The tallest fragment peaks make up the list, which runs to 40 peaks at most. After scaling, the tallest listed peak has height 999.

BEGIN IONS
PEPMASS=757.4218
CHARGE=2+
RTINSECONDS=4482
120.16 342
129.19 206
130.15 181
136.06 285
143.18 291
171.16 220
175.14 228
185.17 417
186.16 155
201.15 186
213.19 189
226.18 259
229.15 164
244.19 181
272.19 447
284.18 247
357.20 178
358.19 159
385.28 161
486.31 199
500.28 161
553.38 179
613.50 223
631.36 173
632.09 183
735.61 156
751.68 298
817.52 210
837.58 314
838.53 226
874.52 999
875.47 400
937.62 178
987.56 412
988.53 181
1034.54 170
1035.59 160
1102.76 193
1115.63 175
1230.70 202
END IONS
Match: GILDQLGGFIVEPR (0.99)
Modifications: none; Formula: C69H112N18O20; Precursor mass error: -0.6 ppm; Share of listed intensity explained: 48%; Bonds covered: 10 of 13; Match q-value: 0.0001; Order not shown by the fragments: G1-I2, G8-F9, V11-E12
Peak identities: 175.14 (y1) | 272.19 (y2) | 500.28 (y4) | 613.50 (y5) | 817.52 (y7) | 874.52 (y8) | 987.56 (y9) | 1115.63 (y10) | 1230.70 (y11) | 171.16 (b2) | 284.18 (b3) | 143.18 (a2) | 120.16 (immonium F) | 875.47 (y8 M+1) | 988.53 (y9 M+1)

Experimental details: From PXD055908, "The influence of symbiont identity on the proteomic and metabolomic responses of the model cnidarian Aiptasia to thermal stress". Sample from Exaiptasia diaphana. Recorded for this sample: material: host tissue fraction (symbionts removed). Enzyme used for proteolysis: trypsin. Instrument used: Orbitrap Fusion Lumos. Fragmentation used: HCD. Fragment tolerance: 0.5 m/z.